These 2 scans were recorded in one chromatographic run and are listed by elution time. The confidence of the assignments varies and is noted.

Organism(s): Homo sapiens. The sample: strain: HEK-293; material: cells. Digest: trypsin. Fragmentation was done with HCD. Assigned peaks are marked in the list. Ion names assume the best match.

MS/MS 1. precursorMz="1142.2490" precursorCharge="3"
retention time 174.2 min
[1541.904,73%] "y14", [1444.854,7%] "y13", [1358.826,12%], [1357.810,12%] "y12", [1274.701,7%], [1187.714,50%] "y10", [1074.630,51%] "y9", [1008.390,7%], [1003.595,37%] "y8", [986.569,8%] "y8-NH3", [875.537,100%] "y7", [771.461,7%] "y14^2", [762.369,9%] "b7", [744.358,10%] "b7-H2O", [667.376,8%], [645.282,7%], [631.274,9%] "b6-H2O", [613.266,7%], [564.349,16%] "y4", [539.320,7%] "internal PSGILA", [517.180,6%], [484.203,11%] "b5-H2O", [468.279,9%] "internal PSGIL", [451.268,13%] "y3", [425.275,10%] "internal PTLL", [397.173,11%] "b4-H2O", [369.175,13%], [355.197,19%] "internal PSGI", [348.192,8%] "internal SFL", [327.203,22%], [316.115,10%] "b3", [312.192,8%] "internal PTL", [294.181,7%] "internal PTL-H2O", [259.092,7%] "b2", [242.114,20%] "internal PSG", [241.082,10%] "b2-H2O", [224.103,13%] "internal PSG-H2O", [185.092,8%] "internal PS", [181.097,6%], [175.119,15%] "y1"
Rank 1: EEGVSFLINTFEGGGC(cam)GQPSGILAQPTLLYLR picked at isotope +1 - 0.90
Mods: carbamidomethylation on C16 | Matched intensity: 86% | From protein: DNA-dependent protein kinase catalytic subunit (PRKDC, P78527) | Location: 1214-1245 | Organism: Homo sapiens | Observed mass: 3423.725 Da (M+1 peak)

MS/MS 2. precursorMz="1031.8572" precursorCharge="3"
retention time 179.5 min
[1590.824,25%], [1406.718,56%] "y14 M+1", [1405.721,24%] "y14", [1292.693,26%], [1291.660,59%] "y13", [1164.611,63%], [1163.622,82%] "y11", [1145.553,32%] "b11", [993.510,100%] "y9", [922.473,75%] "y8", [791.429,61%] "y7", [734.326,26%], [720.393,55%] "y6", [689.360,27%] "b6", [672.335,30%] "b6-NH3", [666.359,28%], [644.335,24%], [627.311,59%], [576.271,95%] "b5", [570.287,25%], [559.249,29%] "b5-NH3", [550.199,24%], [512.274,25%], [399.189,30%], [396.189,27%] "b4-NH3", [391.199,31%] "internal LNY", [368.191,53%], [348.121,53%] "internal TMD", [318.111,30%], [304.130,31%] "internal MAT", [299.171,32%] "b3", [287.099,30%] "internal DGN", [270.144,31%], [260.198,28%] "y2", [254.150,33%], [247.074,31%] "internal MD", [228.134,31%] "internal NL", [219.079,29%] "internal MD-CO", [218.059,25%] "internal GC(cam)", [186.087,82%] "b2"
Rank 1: ANLNYIGLDGNIGC(cam)LVNGAGLAMATMDIIK picked at isotope +1 - 0.80; or ANLNYIGLDGNIGC(cam)LVN(deam)GAGLAMATMDIIK - 0.10
From protein: Succinate--CoA ligase [ADP-forming] subunit beta, mitochondrial (SUCLA2, Q9P2R7) | Location: 307-336 | Organism: Homo sapiens | Observed mass: 3092.550 Da (M+1 peak)